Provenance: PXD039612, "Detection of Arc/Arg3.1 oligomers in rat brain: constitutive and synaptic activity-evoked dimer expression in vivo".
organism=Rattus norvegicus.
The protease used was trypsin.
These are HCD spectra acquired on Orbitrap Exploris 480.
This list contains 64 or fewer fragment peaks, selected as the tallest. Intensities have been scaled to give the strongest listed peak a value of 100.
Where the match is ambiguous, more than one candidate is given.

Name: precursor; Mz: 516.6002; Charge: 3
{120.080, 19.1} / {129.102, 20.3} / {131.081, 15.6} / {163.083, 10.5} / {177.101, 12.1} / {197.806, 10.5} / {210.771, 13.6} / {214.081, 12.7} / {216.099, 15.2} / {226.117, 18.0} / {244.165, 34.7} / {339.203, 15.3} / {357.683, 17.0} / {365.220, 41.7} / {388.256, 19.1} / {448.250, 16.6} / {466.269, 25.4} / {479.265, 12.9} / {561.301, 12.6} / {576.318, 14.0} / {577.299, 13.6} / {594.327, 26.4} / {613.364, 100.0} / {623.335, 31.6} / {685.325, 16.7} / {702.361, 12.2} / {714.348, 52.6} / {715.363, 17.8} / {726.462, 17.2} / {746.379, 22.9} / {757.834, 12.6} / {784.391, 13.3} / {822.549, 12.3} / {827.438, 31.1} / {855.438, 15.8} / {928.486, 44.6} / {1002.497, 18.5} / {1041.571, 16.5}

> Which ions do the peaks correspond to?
[(120.080, "F immonium"), (129.102, "y1-H2O+"), (214.081, "b3-H2O+"), (216.099, "int(SAG)"), (244.165, "y2+"), (357.683, "y6++"), (577.299, "y5+"), (623.335, "y11++"), (702.361, "y13++"), (714.348, "y6+"), (827.438, "y7+"), (928.486, "y8+"), (1041.571, "y9+")]

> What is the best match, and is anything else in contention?
GSSAGFLTLHN(deam)AFPK (confidence 0.95)

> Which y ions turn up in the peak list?
y2, y5, y6, y7, y8, y9, y11 and y13.

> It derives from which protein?
Voltage-dependent calcium channel gamma-8 subunit (Cacng8, Q8VHW5), residues 356 to 370.

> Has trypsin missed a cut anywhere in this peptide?
There are none.

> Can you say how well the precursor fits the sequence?
The deviation from the calculated m/z of 516.5999 is +0.5 ppm.